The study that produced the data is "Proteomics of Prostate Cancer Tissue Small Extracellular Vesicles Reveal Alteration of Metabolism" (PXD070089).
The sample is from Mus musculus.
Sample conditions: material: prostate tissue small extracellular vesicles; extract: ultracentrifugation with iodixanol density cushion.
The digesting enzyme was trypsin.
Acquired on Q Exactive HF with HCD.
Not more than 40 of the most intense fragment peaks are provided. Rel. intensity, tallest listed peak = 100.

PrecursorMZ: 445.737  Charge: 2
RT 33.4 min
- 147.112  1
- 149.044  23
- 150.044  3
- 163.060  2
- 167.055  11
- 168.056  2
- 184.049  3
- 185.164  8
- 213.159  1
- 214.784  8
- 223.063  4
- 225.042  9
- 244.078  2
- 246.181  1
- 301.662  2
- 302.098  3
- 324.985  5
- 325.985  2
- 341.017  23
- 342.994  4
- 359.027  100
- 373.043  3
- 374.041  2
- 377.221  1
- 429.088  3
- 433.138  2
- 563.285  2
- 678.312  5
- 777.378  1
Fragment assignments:
147.112 y1 +K
246.181 y2 +V
377.221 y3 +M
563.285 y5 +GE
678.312 y6 +D
777.378 y7 +V
213.159 b2 +LV
185.164 a2
Match: LVDGEMVK (90%)
PTMs: none; Theoretical neutral mass: 889.4579 Da; Intensity explained: 9%; Protein match: Mucin-2 (Fcgbpl1, E9PVG8); Position in protein: 1731-1738; Protein's organism: Mus musculus; Measured neutral mass: 889.459 Da; Order not fixed by the main ion series: G4-E5